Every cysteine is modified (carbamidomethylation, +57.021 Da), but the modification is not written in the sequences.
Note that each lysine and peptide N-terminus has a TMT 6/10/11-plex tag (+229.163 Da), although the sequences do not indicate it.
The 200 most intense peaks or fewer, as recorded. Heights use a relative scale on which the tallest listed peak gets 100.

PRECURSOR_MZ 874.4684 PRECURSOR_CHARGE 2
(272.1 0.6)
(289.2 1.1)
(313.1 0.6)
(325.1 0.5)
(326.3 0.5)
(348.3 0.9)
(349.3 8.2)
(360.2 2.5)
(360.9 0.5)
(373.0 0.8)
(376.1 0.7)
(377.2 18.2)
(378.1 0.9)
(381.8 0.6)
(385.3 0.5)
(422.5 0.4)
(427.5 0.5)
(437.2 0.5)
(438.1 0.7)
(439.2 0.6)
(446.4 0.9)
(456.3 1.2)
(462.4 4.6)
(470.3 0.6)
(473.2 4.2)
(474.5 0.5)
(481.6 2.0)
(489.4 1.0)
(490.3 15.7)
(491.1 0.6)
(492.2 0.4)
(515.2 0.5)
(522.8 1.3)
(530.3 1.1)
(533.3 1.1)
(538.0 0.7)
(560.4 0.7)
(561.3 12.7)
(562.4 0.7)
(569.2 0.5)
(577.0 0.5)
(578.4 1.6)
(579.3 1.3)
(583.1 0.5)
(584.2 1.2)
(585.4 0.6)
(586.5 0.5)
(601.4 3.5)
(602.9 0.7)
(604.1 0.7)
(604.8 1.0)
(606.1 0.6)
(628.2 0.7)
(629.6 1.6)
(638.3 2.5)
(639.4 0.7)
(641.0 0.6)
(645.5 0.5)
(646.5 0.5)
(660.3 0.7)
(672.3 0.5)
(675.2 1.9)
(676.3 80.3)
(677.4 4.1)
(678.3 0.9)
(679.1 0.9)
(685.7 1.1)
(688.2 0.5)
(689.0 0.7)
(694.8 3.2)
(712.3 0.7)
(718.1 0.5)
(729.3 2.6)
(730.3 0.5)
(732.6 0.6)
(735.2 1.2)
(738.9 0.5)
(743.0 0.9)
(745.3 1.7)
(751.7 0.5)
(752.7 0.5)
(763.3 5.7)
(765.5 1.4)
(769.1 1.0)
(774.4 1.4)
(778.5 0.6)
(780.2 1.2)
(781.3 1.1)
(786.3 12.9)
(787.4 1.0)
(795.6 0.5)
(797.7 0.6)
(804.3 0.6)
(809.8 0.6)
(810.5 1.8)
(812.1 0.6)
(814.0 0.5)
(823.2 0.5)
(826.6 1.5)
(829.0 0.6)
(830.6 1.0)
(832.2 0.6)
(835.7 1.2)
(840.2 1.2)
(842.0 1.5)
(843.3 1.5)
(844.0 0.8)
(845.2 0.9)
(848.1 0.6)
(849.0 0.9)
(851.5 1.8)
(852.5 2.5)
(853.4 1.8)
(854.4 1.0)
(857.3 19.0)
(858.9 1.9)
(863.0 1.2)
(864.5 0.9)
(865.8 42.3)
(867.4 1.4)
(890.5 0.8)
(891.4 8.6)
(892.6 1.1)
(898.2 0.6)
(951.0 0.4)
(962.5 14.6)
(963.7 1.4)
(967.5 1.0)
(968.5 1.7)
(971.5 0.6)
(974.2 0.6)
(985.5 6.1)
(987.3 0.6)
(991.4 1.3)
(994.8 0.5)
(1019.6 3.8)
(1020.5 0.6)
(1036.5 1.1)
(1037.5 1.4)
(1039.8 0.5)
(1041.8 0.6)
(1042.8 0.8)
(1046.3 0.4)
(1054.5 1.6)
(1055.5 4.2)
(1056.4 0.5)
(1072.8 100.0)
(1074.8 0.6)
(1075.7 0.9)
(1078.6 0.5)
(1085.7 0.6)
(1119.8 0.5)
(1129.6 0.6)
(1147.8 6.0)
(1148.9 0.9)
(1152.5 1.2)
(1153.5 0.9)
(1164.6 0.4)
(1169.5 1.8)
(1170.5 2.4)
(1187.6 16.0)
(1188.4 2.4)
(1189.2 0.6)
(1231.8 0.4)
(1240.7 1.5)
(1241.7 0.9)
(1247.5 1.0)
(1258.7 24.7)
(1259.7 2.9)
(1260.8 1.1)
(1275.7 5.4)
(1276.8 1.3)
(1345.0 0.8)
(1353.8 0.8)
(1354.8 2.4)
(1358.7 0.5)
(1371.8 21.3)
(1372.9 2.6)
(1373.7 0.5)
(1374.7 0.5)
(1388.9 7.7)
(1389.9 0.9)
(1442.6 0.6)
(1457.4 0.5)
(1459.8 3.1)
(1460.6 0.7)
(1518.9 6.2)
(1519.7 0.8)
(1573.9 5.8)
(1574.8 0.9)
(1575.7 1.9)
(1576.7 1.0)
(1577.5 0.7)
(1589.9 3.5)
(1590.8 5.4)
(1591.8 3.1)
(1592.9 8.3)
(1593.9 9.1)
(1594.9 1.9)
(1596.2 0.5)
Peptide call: FLADSQAGQQLANR, 99%
Modified residues: only the fixed ones
Formula: C72[13C]4H123N22[15N]O24
Mass error: +0.4 ppm
Intensity explained: 73%
Backbone bonds with an ion: 13 of 13
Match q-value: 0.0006
Taxon: Paratrimastix pyriformis
Cleavage: one end was not made by the enzyme
Residues whose order the peaks leave open: none
Marked peaks:
349.3 a1
360.2 y3
377.2 b1
378.1 b1 iso1
462.4 a2
473.2 y4
490.3 b2
491.1 b2 iso1
561.3 b3
562.4 b3 iso1
601.4 y5
676.3 b4
677.4 b4 iso1
729.3 y6
730.3 y6 iso1
763.3 b5
786.3 y7
787.4 y7 iso1
857.3 y8
865.8 precursor-H2O++
891.4 b6
962.5 b7
963.7 b7 iso1
985.5 y9
1019.6 b8
1020.5 b8 iso1
1055.5 y10-NH3
1056.4 y10-NH3 iso1
1072.8 y10
1147.8 b9
1148.9 b9 iso1
1170.5 y11-NH3
1187.6 y11
1258.7 y12
1259.7 y12 iso1
1275.7 b10
1276.8 b10 iso1
1354.8 y13-NH3
1371.8 y13 or b11-NH3
1388.9 b11
1389.9 b11 iso1
1459.8 b12
1573.9 b13
1574.8 b13 iso1

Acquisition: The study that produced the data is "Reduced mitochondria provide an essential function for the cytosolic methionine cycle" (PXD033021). The analysed material came from Paratrimastix pyriformis. Conditions of this sample: material: cells; tmt channels: differential centrifugation subcellular fractions (LOPIT). Digestion enzyme: trypsin. MS instrument: Orbitrap Fusion | fragmentation: CID. Fragment masses are of low resolution, good to about 0.5 m/z.